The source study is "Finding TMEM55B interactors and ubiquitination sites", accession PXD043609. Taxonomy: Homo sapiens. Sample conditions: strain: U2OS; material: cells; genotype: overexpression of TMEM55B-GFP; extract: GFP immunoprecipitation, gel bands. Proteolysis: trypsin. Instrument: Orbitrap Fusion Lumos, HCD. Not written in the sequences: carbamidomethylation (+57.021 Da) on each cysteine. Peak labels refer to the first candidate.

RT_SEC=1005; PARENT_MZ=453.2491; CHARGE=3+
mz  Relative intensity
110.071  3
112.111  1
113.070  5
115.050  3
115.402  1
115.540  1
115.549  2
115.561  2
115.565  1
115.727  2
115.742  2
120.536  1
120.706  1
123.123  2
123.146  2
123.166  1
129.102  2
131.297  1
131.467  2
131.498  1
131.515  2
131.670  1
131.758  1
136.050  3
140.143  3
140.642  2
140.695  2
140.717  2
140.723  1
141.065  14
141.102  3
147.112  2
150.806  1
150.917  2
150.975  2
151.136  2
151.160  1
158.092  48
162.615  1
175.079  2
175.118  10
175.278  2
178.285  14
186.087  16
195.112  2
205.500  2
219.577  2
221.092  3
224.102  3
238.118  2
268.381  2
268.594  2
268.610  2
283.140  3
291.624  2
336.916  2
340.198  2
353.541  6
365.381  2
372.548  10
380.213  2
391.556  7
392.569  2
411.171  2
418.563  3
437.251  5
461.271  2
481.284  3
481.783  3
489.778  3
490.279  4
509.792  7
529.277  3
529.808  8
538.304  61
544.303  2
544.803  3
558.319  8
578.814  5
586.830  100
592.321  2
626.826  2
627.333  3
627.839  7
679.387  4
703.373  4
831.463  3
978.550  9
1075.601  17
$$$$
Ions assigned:
m/z 175.118: y1
m/z 437.251: y3
m/z 679.387: y4
m/z 340.198: y4++
m/z 461.271: y5++
m/z 978.550: y6
m/z 489.778: y6++
m/z 1075.601: y7
m/z 538.304: y7++
m/z 586.830: y8++
m/z 391.556: y8+++
m/z 186.087: b2
m/z 283.140: b3
m/z 592.321: b9++
m/z 158.092: a2
m/z 195.112: internal PP
m/z 490.279: y6++ M+1
Putative peptide: NAPPGK[GG]K[GG]YVR
Confidence: high
Calculated mass: 1356.7262 Da
Precursor error: -0.6 ppm
Bond coverage: 7 of 9
From protein: Type 1 phosphatidylinositol 4,5-bisphosphate 4-phosphatase (PIP4P1, Q86T03)
Position in protein: 115-124
Taxon: Homo sapiens
Measured neutral mass: 1356.725 Da
Stretches of unproven order: N1-A2, Y8-V9